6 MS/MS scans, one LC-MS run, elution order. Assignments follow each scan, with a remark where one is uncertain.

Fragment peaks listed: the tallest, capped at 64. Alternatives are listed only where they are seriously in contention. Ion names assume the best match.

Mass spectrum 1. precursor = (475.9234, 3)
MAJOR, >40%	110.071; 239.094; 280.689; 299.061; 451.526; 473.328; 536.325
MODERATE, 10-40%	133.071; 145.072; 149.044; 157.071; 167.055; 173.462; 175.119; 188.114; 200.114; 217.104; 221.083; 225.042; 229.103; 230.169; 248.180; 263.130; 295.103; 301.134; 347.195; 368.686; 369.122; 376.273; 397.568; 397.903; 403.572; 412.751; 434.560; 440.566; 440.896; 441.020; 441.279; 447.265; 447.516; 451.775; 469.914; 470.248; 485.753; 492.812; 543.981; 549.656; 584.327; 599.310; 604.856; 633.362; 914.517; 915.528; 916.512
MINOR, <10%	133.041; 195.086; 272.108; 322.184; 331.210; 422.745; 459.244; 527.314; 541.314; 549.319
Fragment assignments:
- y_1 +K[TMT6plex], 376.273
- y_2 +P, 473.328
- y_6²⁺, 492.812
- y_7²⁺ +S, 536.325
- y_8²⁺ +H, 604.856
- y_8³⁺, 403.572
- y_9²⁺ +G, 633.362
- y_7-H2O²⁺, 527.314
- a_1, 133.041
- parent-H2O³⁺, 469.914
- parent-NH3³⁺, 470.248
- immonium H, 110.071
- intact tag, 230.169
Sequences that fit:
- C[Carbamidomethyl]GHSNQLRPK[TMT6plex] (confidence 0.99)
PTMs: carbamidomethylation on C1 and a TMT 6/10/11-plex tag on K10
Matched intensity: 28%
Bonds covered: 6 of 9
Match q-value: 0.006
Taxon: Arabidopsis thaliana

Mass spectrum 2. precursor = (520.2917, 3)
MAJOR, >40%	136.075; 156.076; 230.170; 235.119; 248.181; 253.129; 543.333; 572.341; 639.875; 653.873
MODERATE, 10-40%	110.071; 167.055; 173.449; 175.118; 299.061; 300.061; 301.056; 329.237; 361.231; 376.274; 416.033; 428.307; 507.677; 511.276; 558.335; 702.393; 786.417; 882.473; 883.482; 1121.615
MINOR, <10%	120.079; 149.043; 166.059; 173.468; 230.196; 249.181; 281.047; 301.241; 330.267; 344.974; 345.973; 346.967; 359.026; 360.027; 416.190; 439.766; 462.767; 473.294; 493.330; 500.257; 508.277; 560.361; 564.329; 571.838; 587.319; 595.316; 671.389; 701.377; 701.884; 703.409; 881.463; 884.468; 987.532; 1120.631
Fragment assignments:
- y_1 +H, 156.076
- y_2 +P, 253.129
- y_3 +Y, 416.190
- b_1 +[TMT6plex]-V, 329.237
- b_2 +V, 428.307
- b_3 +D, 543.333
- b_4 +Q, 671.389
- b_5 +D, 786.417
- b_6²⁺ +K[TMT6plex], 572.341
- b_7²⁺ +Y, 653.873
- b_8²⁺ +P, 702.393
- y_2-H2O, 235.119
- y_6-NH3²⁺, 500.257
- a_1, 301.241
- int(DK[TMT6plex]), 473.294
- immonium H, 110.071
- immonium Y, 136.075
- intact tag, 230.170
Sequences that fit:
- [TMT6plex]-VVDQDK[TMT6plex]YPH (confidence 0.99)
PTMs: a TMT 6/10/11-plex tag on the N-terminus and a TMT 6/10/11-plex tag on K6
Matched intensity: 52%
Bonds covered: 8 of 8
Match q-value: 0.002
Taxon: Arabidopsis thaliana
Specificity: one end was not made by the enzyme

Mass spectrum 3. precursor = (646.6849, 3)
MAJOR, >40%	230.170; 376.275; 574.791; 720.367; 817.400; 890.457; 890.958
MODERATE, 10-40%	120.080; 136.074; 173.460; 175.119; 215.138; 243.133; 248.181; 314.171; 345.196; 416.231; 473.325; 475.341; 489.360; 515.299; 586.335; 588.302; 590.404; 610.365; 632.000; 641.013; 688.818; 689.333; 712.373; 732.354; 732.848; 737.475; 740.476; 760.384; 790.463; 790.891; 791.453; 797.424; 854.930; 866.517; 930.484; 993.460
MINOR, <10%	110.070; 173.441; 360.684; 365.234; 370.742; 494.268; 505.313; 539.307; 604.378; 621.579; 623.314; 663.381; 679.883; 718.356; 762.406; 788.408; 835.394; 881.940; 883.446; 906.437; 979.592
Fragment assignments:
- y_1 +K[TMT6plex], 376.275
- y_2 +V, 475.341
- y_3 +E, 604.378
- y_4 +W, 790.463
- y_11²⁺, 712.373
- y_13²⁺ +AV, 797.424
- b_1 +[TMT6plex]-D, 345.196
- b_2 +A, 416.231
- b_3 +V, 515.299
- b_4 +A, 586.335
- y_13-H2O²⁺, 788.408
- parent-NH3³⁺, 641.013
- intact tag, 230.170
Sequences that fit:
- [TMT6plex]-DAVALTGGPDWEVK[TMT6plex] plus a sodium ion in place of a proton (+21.982 Da), site not determined (confidence 0.90)

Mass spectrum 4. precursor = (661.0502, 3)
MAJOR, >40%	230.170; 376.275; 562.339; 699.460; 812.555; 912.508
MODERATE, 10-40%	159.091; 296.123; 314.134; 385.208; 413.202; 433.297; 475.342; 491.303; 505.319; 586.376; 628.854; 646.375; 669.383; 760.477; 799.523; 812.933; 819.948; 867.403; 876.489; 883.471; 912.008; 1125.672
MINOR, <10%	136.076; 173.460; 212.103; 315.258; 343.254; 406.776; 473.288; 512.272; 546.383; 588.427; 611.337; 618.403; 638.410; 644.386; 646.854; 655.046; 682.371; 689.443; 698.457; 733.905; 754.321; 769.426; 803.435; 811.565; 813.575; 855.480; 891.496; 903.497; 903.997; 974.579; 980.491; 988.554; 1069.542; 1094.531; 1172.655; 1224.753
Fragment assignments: none made
Sequences that fit: unassigned

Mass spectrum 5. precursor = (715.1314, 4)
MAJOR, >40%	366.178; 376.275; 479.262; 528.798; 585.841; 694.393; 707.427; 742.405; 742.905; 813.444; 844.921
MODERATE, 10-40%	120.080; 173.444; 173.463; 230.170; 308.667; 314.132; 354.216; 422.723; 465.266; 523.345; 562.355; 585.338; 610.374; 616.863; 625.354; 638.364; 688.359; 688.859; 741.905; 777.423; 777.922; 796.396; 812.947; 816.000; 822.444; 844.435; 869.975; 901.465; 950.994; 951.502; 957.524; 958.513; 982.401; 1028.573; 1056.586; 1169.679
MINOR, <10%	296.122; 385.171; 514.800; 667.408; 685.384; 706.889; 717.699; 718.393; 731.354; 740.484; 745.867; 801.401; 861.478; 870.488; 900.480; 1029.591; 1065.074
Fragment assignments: none made
Sequences that fit: no confident match

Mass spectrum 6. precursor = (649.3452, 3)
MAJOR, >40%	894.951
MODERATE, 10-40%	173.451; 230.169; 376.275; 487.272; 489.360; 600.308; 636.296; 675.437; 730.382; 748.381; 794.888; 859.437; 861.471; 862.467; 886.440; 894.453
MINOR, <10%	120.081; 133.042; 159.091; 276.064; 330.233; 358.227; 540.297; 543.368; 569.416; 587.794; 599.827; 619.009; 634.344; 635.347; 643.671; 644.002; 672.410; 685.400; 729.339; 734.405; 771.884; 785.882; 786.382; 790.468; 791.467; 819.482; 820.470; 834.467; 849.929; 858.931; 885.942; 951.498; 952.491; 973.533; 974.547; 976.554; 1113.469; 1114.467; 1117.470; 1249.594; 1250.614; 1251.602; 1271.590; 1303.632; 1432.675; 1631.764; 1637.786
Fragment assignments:
- y_1 +K[TMT6plex], 376.275
- y_2 +I, 489.360
- y_3 +W, 675.437
- y_7²⁺, 599.827
- y_9²⁺ +FN, 730.382
- b_1 +[TMT6plex]-Q, 358.227
- b_2 +E, 487.272
- b_3 +F, 634.344
- b_4 +N, 748.381
- b_5 +L, 861.471
- b_6 +L, 974.547
- b_8 +C[Carbamidomethyl]D[Cation:Na], 1271.590
- y_10-NH3²⁺, 786.382
- a_1, 330.233
- parent-NH3³⁺, 643.671
- immonium F, 120.081
- immonium C(cam), 133.042
- immonium W, 159.091
- intact tag, 230.169
- parent-NH3³⁺ M+1, 644.002
Sequences that fit:
- [TMT6plex]-QEFNLLC[Carbamidomethyl]DWIK[TMT6plex] with a sodium ion in place of a proton (+21.982 Da); the site is not settled (confidence 0.90)

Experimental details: Sample source (organism): Arabidopsis thaliana. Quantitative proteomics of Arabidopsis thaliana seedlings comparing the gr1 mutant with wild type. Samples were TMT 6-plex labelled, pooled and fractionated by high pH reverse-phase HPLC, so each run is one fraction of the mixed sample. Liquid nitrogen grinding, urea lysis, TCA precipitation, trypsin digestion, TMT 6-plex labelling, high pH RP-HPLC into 18 fractions, nanoLC-MS/MS on Q Exactive with EASY-nLC 1000. Experimental condition: material: seedling. Digest: trypsin. Fragment spectra were generated by HCD and measured on Q Exactive.